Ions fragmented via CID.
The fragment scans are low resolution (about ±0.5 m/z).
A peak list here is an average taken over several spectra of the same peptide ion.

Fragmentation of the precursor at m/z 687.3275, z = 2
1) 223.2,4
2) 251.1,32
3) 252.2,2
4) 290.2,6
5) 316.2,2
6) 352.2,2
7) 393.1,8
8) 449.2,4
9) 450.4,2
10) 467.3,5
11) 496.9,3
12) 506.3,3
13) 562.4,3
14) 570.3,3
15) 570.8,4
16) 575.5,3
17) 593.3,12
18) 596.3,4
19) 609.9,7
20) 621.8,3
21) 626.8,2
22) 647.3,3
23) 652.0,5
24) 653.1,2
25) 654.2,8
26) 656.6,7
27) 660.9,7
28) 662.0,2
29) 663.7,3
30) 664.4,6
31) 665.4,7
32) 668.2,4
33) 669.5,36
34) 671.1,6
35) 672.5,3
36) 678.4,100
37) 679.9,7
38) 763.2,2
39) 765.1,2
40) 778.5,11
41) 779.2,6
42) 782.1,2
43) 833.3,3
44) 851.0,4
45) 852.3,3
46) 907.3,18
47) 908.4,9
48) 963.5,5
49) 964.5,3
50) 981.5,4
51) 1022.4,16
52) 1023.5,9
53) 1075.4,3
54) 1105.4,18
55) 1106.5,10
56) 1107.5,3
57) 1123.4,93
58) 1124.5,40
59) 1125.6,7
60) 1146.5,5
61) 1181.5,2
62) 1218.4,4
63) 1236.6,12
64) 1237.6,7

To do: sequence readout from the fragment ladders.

Given a precursor m/z of 687.3275 and a charge of 2+, the neutral mass equals 1372.640 Da.

The y ions, taken from the C-terminus, build up from water plus a proton (19.018):
y 393.1: +374.1 = an open gap
y 506.3: +113.2 = L/I
y 593.3: +87.0 = S
y 664.4: +71.1 = A
y 778.5: +114.1 = N
y 907.3: +128.8 = E
y 1022.4: +115.1 = D
y 1123.4: +101.0 = T
y 1236.6: +113.2 = L/I
Gap from the last y ion to MH+: 137.0 = H

From a start of one proton (1.007), the b ions read from the N-terminal end:
b2 251.1: +250.1 = a gap that may be C + F, or C + M(+15.99), or H + L/I, or S + Y (this step gives no order)
b3 352.2: +101.1 = T
b4 467.3: +115.1 = D
b5 596.3: +129.0 = E
b 981.5: +385.2 = an open gap
From the final b ion to the whole peptide (MH+ minus water): 374.1 = an open gap

These singly charged ions give only part of the sequence: HLTDENASL(374.1 Da). I and L are not distinguished.

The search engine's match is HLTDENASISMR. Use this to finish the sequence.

Gap 374.1 -> SMR (374.174)
Its calculated mass is 1372.641 Da, and the precursor gives 1372.640.

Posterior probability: 99%
Peak assignments: a(2) at 223.2, b(2) at 251.1, b(3) at 352.2, y(3) at 393.1, b(4)-H2O at 449.2, b(4) at 467.3, y(4) at 506.3, y(10)++ at 562.4, y(5) at 593.3, b(5) at 596.3, y(6)-NH3 at 647.3, y(6) at 664.4, p-H2O++ at 678.4, b(7)-H2O at 763.2, y(7) at 778.5, y(8) at 907.3, y(8) M+1 at 908.4, b(9)-H2O at 963.5, b(9) at 981.5, y(9) at 1022.4, y(9) M+1 at 1023.5, y(10)-H2O at 1105.4, y(10)-H2O M+1 at 1106.5, y(10) at 1123.4, y(10) M+1 at 1124.5, b(11)-H2O at 1181.5, y(11) at 1236.6, y(11) M+1 at 1237.6